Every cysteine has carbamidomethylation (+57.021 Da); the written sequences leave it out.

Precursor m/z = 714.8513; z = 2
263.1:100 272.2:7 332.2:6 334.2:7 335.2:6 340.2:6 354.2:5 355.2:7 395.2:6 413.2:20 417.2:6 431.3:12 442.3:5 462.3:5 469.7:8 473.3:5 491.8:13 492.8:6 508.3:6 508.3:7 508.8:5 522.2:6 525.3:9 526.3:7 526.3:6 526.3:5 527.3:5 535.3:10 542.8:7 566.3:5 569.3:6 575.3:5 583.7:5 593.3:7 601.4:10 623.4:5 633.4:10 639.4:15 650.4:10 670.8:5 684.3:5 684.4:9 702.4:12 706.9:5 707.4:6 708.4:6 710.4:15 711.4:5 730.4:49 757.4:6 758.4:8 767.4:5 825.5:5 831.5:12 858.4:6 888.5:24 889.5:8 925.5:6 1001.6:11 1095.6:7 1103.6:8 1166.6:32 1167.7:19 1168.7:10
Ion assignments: 263.1 (y2); 1166.6 (b13); 1167.7 (b13 13C); 710.4 (b7); 639.4 (b6); 491.8 (b11^2); 334.2 (y3); 1095.6 (b12); 508.3 (b5-18); 526.3 (b5); 395.2 (b4); 925.5 (b10); 711.4 (b7 13C); 767.4 (b8)
Candidates, best first:
#1 SHLGMIAGGTGIAPM(+15.99), 99%
Mods: oxidation on M15
Formula: C60H101N17O19S2
Theoretical neutral mass: 1427.6901 Da
Bonds covered: 9 of 14
Source protein: NADH-cytochrome b5 reductase 1 (CBR1, P38626)
Organism: Saccharomyces cerevisiae
Measured neutral mass: 1427.688 Da

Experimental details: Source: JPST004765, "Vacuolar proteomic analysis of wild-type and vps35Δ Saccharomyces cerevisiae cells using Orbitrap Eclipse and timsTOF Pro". The sample was prepared from Saccharomyces cerevisiae. The sample: strain: BY4741; material: isolated vacuoles; genotype: wild type; time: stationary phase. The digesting enzyme was trypsin. The fragment scans are low resolution (about ±0.5 m/z).